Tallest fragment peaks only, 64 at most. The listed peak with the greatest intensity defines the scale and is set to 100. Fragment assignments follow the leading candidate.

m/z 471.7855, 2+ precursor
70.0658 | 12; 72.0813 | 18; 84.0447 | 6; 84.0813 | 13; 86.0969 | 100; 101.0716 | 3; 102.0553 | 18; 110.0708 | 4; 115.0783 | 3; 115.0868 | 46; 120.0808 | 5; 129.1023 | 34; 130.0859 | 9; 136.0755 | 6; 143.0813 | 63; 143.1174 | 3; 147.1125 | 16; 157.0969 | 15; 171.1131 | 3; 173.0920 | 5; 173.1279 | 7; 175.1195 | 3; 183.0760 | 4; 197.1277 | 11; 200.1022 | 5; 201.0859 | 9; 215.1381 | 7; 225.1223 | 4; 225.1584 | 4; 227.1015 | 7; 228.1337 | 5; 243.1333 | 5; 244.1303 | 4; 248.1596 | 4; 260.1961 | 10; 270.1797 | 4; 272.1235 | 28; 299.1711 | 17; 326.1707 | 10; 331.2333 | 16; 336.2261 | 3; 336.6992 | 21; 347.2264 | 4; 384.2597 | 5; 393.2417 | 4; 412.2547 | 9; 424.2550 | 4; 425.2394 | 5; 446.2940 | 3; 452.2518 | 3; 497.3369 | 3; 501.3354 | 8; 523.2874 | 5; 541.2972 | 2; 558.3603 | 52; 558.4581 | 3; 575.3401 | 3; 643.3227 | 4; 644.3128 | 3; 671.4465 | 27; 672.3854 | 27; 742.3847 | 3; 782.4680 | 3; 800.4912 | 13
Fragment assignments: 84.0447 is immonium E-H2O, 84.0813 is immonium K-NH3, 86.0969 is immonium L/I, 102.0553 is immonium E, 115.0868 is a2, 129.1023 is y1-H2O, 130.0859 is y1-NH3, 143.0813 is b2, 143.1174 is internal LG-CO, 147.1125 is y1, 171.1131 is internal LG, 173.0920 is internal AE-CO, 183.0760 is internal AE-H2O, 201.0859 is internal AE, 215.1381 is internal EL-CO, 225.1223 is internal EL-H2O, 228.1337 is internal LGG, 243.1333 is internal EL, 244.1303 is a3, 260.1961 is y2, 272.1235 is b3, 299.1711 is internal GGIA, 331.2333 is y3, 336.2261 is y7++, 501.3354 is y5, 558.3603 is y6, 671.4465 is y7, 800.4912 is y8
Peptide: AAELGGIAIK
Assignment confidence: secure
PTMs: none
Chemical formula: C42H75N11O13
Calculated mass: 941.5546 Da
Bonds covered: 7 of 9
Taxon: Bacillus atrophaeus
Measured neutral mass: 941.556 Da
Likely also present: GVLPEVVTK (2+, m/z 471.29): 157.0969 is b2, 248.1596 is y2, 270.1797 is b3, 347.2264 is y3, 446.2940 is y4, 575.3401 is y5

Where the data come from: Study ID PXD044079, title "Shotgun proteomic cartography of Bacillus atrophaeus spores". Organism(s): Bacillus atrophaeus ATCC 9372. The protein sample was treated with trypsin for digestion. Mass spectrometer used: Q Exactive HF.